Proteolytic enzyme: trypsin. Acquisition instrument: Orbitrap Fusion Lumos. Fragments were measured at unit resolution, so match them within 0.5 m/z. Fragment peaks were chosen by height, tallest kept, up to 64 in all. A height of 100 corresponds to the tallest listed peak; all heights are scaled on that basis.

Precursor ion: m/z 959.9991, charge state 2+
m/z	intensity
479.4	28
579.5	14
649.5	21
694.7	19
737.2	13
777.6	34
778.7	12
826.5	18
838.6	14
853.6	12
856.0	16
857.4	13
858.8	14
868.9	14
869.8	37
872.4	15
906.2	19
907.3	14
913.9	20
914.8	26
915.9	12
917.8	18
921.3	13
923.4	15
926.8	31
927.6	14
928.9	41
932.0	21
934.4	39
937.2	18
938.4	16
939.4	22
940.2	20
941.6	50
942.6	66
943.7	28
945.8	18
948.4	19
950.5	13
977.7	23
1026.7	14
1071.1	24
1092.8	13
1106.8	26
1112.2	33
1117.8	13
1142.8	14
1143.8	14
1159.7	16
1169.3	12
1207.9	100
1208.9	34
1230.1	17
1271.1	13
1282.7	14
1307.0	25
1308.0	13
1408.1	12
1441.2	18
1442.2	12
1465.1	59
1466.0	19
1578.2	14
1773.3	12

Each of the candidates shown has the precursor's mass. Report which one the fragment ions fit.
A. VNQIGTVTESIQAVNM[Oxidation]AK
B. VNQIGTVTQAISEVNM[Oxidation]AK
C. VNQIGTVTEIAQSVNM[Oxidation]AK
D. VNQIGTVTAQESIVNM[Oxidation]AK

Option A: VNQIGTVTESIQAVNM[Oxidation]AK.

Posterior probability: 99%
Peak assignments: 479.4 is y4 | 649.5 is y6 | 694.7 is b7-H2O | 777.6 is y7 | 778.7 is y7 isotope | 853.6 is y16^2+ | 942.6 is b9 | 943.7 is b9 isotope | 977.7 is y9 | 1106.8 is y10 | 1142.8 is b11 | 1207.9 is y11 | 1208.9 is y11 isotope | 1307.0 is y12 | 1308.0 is y12 isotope | 1408.1 is y13 | 1465.1 is y14 | 1466.0 is y14 isotope | 1578.2 is y15